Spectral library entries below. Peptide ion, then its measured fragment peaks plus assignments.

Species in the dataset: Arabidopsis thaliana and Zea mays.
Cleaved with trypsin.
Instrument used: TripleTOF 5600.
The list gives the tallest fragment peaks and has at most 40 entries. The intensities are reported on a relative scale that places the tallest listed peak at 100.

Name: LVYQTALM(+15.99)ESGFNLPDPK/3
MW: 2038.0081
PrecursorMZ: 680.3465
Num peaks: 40
120.084 12 imm F
136.080 22
185.168 30 a2
213.161 31 b2
226.161 12
244.166 100 y2
244.180 30
261.128 10 internal LM(+15.99)
262.123 10 internal FN
277.089 16 internal M(+15.99)E
292.132 34 internal YQ
319.144 11 internal GFN
326.180 9
375.172 14 internal YQT-H2O
390.176 9
393.178 13 internal YQT
456.231 13
456.252 51 y4
519.259 15
551.326 9 y5-H2O
569.319 10 y5
569.342 16
587.328 12 b5-H2O
631.273 10
649.322 10
676.365 25 b6
683.360 14
683.381 28 y6
731.343 11
789.448 22 b7
830.446 19 y7
887.449 42 y8
887.477 35
887.498 19
974.488 51 y9
974.526 17
1103.497 10
1103.522 11 y10
1103.558 25
1103.587 10
Estimated probability: 99%

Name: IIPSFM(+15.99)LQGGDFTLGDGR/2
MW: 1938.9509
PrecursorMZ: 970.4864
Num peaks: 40
157.100 15
185.095 18
199.185 17 a2
215.120 16 y2-NH3
227.176 17 b2
232.145 100 y2
295.119 26
314.156 23 internal PSF-H2O
332.163 23 internal PSF
404.184 20 y4
408.210 15
415.207 37
479.198 61 internal PSFM(+15.99)
517.296 18
564.295 25
592.304 20
618.348 17
656.347 25
720.371 22
765.395 54 y7
765.416 23
857.892 30
857.933 18
937.440 28 y9
994.420 30
994.463 59 y10
994.493 68
995.450 48 y10 13C
1105.471 35 y11-NH3
1106.493 17 y11-NH3 13C
1122.556 28 y11
1123.531 21
1235.592 40 y12
1235.628 40
1235.677 17
1236.568 20
1318.657 25 y13-CH4SO
1382.623 23 y13
1649.778 32 y16-CH4SO
1713.816 41 y16
Estimated probability: 99%

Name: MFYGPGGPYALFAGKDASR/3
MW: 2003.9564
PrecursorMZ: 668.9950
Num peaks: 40
136.082 35
206.104 17
207.116 17
251.123 100 a2
251.148 17
269.125 18 internal GPGG
279.128 47 b2
311.148 17 internal FY
333.203 30 y3
396.160 22
442.191 18 b3
448.223 25 y4
501.246 14
502.936 14
543.249 26
552.294 14
574.316 17
588.281 17
633.340 34 y6
639.336 14 y12-H2O^2
648.361 18 y12^2
657.378 15
704.376 65 y7
745.345 14
753.898 43 y15^2
754.415 34
764.899 17
782.419 64 y16^2
851.422 30 y8
851.456 34
860.451 17
863.962 34 y17^2
964.541 46 y9
965.502 21
1035.550 30 y10
1035.606 18
1295.652 21 y12
1296.682 18
1564.786 43
1727.845 40
Estimated probability: 99%

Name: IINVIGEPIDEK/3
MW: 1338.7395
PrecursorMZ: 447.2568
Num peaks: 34
183.161 12
187.086 12 y3-H2O^2
197.142 12
258.149 16 y2-H2O
263.141 27
276.154 16 y2
301.169 35 y5^2
326.180 31 internal PID
327.198 20
341.220 73 b3
391.188 36 y3
412.302 42 a4
440.298 77 b4
455.217 15 internal EPID
473.269 12
480.285 12
486.260 12 y4-H2O
504.273 24 y4
525.392 16
553.377 10 b5
582.414 16
593.372 23 b6-NH3
601.316 100 y5
601.341 35
601.356 23
610.377 13 b6
626.378 13
712.369 12 y6-H2O
739.460 9 b7
740.431 16
769.391 15 y7-H2O
787.377 65 y7
787.406 59
893.442 8
Estimated probability: 99%